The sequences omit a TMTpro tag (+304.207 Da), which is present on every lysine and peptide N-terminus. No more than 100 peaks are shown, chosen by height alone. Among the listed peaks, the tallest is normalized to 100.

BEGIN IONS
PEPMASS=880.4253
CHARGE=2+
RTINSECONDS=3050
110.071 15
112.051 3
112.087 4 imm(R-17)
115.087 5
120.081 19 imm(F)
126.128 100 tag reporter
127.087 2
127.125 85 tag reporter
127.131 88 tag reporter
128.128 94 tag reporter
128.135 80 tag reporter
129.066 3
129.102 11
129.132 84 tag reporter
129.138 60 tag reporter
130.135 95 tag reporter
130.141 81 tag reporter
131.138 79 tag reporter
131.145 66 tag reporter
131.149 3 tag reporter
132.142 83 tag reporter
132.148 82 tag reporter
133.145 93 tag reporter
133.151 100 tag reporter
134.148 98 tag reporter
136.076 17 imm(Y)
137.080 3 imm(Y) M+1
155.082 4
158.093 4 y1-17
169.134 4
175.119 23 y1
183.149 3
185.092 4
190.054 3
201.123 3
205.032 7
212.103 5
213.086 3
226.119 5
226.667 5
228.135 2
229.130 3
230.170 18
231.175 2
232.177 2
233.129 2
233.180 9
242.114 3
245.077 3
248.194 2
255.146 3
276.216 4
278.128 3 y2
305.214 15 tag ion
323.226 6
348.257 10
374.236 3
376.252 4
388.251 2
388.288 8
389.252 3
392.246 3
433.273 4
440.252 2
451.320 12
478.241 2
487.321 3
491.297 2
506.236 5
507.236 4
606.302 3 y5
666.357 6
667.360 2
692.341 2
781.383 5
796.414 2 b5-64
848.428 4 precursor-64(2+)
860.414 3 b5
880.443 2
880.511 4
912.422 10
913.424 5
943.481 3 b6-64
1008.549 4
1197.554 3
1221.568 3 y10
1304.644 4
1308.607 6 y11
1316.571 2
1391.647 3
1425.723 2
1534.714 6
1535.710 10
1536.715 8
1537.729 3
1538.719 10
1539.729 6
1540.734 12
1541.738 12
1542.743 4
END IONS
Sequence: M(ox)SSYAFFVQTCR (99%)
Share of listed intensity explained: 81%
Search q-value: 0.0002
Residues whose order the peaks leave open: S3-A5, V8-T10

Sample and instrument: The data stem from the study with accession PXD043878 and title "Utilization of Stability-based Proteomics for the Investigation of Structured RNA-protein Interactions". Source species: Homo sapiens. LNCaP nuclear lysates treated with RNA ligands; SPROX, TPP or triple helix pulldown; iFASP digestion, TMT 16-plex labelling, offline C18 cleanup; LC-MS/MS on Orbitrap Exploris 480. Recorded for this sample: strain: LNCaP; material: nuclear lysate. Proteins were subjected to digestion with trypsin. The measurements used Orbitrap Exploris 480 as the mass spectrometer and HCD for fragmentation.